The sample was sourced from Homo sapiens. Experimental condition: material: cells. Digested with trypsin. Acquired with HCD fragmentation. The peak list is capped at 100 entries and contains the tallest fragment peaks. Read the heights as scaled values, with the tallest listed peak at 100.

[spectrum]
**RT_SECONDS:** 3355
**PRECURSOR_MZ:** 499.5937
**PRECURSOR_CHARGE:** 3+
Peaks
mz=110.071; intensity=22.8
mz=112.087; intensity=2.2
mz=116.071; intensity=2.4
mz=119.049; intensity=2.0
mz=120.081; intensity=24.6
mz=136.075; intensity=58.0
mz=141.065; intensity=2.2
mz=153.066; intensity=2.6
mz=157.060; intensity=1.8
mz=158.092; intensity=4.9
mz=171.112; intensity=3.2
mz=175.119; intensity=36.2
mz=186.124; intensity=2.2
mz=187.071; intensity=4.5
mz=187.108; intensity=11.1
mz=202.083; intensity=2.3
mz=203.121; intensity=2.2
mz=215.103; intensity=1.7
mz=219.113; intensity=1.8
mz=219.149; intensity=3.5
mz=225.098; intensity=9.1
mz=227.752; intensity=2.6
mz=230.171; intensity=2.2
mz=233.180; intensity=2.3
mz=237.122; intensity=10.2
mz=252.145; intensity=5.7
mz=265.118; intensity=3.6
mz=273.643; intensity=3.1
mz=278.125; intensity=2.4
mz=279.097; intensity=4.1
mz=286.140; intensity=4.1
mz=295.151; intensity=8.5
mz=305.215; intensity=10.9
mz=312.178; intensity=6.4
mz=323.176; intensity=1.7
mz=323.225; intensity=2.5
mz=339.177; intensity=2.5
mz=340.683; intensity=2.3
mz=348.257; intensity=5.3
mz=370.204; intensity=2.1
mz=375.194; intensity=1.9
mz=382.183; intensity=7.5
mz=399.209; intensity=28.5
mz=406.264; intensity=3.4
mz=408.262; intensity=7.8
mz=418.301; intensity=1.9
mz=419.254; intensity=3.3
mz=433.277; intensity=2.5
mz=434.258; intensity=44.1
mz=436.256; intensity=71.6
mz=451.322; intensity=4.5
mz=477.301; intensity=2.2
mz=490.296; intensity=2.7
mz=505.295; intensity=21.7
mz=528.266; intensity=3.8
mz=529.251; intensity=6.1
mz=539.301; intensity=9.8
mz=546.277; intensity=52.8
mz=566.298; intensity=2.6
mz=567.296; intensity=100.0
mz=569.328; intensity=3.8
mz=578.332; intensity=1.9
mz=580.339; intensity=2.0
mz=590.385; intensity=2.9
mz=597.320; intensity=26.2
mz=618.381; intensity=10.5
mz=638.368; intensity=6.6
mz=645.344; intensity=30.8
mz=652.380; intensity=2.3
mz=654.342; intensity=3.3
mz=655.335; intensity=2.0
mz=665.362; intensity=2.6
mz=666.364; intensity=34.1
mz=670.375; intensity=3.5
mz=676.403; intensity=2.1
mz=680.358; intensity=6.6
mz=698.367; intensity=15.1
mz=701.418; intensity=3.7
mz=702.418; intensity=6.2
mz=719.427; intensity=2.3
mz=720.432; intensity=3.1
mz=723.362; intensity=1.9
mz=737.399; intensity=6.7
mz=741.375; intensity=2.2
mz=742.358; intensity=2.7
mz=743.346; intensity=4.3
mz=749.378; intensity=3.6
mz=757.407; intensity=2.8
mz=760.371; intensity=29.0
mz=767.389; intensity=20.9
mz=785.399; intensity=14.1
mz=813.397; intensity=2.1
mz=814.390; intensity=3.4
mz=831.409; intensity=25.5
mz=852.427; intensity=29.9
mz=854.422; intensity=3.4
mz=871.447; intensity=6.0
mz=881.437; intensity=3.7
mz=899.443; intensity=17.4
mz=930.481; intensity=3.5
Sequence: [TMTpro]-MMVADVFSHR (confidence 99%)
PTMs: a TMTpro tag on the N-terminus; Calculated monoisotopic mass: 1495.7600 Da; Precursor error: -0.5 ppm; Share of listed intensity explained: 61%; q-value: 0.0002; From protein: Ubiquitin carboxyl-terminal hydrolase 11 (USP11, P51784); Protein positions: 540-549; Species: Homo sapiens
What each peak is: 110.071: imm H; 112.087: imm R-NH3; 120.081: imm F; 158.092: y1-NH3; 171.112: internal VA; 175.119: y1; 187.071: internal AD; 187.108: internal DV-CO; 215.103: internal DV; 225.098: internal SH; 273.643: y4++; 286.140: internal VAD; 295.151: y2-NH3; 305.215: whole tag; 312.178: y2; 323.176: y5++; 382.183: y3-NH3; 399.209: y3; 408.262: a1; 436.256: b1; 528.266: y4-H2O; 529.251: y4-NH3; 539.301: a2; 546.277: y4; 567.296: b2; 638.368: a3; 645.344: y5; 666.364: b3; 737.399: b4; 742.358: y6-H2O; 743.346: y6-NH3; 760.371: y6; 813.397: y7-H2O; 814.390: y7-NH3; 831.409: y7; 852.427: b5; 930.481: y8